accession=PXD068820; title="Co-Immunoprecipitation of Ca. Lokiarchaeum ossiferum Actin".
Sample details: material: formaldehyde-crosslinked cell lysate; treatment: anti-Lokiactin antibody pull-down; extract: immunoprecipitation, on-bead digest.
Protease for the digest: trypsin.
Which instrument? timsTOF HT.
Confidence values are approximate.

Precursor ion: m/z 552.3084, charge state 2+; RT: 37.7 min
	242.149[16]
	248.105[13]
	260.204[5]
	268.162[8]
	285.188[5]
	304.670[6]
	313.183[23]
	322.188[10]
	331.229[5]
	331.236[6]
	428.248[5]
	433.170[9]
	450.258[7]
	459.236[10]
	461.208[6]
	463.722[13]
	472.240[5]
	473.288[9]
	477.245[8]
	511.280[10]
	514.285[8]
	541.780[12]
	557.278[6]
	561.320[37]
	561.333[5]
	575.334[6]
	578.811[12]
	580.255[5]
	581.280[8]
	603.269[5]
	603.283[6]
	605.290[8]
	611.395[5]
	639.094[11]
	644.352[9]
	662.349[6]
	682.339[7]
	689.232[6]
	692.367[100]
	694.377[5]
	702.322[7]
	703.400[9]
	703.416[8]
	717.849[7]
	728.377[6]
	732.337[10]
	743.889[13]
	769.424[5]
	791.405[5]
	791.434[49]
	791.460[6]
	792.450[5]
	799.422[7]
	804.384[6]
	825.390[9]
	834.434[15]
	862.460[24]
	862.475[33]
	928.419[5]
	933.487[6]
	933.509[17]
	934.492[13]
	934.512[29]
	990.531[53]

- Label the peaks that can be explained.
  242.149: b3; 313.183: b4; 331.236: y3; 461.208: VMTE internal; 561.320: y5; 644.352: b7; 692.367: y6; 791.434: y7; 862.475: y8; 933.509: y9; 990.531: y10

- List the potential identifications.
  LGAAVMTEAIK
Conf.: high

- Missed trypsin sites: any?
  None.